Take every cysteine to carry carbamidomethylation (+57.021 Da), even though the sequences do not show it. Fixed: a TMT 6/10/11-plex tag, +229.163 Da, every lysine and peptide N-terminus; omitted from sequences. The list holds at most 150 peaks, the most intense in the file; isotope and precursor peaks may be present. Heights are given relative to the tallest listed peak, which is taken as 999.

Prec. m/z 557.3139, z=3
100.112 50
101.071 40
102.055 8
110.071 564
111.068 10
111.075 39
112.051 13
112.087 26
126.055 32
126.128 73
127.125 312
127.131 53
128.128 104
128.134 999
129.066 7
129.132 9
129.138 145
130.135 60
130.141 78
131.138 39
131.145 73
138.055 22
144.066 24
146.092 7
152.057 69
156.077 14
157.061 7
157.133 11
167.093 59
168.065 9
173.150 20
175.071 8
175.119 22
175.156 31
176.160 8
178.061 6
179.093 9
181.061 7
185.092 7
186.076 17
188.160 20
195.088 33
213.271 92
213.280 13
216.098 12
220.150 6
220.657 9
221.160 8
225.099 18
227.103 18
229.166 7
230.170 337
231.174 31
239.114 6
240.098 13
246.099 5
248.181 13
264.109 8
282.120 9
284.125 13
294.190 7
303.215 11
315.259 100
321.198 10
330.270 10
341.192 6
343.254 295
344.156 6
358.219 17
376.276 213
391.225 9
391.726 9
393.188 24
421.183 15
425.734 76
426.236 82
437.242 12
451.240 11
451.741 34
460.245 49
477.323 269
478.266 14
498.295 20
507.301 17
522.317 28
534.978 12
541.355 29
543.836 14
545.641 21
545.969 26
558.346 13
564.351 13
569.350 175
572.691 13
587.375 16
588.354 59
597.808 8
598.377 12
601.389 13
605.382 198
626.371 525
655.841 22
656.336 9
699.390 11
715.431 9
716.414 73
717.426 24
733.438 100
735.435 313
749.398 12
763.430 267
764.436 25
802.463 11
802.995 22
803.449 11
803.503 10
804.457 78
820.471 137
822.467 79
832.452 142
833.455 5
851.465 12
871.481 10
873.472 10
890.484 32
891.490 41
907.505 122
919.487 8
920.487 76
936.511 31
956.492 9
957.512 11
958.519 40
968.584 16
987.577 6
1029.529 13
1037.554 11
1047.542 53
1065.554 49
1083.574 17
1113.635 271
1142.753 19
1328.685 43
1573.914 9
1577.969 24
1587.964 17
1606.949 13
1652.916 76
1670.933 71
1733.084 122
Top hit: LPEGHSSQQTK 99%
Mass error: -0.1 ppm
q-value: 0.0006
Source protein: Synaptotagmin-like protein 2 (SYTL2, Q9HCH5)
Precursor neutral mass: 1668.920 Da
Residues whose order the peaks leave open: P2-E3
Assignments:
Q immonium	101.07
E immonium	102.06
H immonium	110.07
H immonium iso1	111.08
reporter ion	126.13
reporter ion	127.13
reporter ion	127.13
reporter ion	128.13
reporter ion	128.13
reporter ion	129.13
reporter ion	129.14
reporter ion	130.14
reporter ion	130.14
reporter ion	131.14
reporter ion	131.15
int(SS-H2O)	157.06
int(GH-CO)	167.09
int(SS)	175.07
int(GH)	195.09
int(SQ)	216.10
int(HS)	225.10
int(PE)	227.10
tag ion	230.17
tag ion iso1	231.17
int(GHS-H2O)	264.11
int(GHS)	282.12
int(PEG)	284.13
y3-H2O 2+	294.19
a1	315.26
b1	343.25
int(SQQ)	344.16
y4-H2O 2+	358.22
y1	376.28
int(PEGH)	421.18
b6 2+	425.73
b6 2+ iso1	426.24
b7-H2O 2+	460.25
y2	477.32
a3	541.36
b3	569.35
y3-H2O	587.38
y3-NH3	588.35
a4	598.38
y3	605.38
b4	626.37
y4-H2O	715.43
y4-NH3	716.41
y4	733.44
a5	735.44
b5	763.43
b5 iso1	764.44
y5-H2O	802.46
y5-NH3	803.45
y5	820.47
b6-H2O	832.45
b6-H2O iso1	833.46
y6-NH3	890.48
y6	907.51
b7-H2O	919.49
a8	1037.55
b8-H2O	1047.54
b8	1065.55
y8-H2O	1083.57

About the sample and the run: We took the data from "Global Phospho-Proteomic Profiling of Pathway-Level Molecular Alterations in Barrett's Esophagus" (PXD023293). organism=Homo sapiens. Digestion of the proteins employed trypsin. Instrument for these spectra: Q Exactive HF-X. Multiply charged fragments may be listed at their singly charged m/z, since the data were charge-deconvoluted.